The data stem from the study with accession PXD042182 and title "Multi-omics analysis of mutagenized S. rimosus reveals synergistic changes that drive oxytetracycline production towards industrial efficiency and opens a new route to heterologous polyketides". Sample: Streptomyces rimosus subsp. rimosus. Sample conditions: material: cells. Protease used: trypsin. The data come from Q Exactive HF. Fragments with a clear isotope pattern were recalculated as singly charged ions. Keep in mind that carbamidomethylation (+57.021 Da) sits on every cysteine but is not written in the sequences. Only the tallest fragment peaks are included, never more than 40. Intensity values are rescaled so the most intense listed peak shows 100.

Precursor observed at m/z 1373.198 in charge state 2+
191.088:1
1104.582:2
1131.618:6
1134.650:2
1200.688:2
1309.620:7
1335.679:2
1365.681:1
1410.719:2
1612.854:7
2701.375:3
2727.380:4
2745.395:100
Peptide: RAESPAVTTAPTVEPVPAEWQQGPAR
Match probability: 0.60
Ions assigned:
1335.679 y12
1410.719 b14
2745.395 prec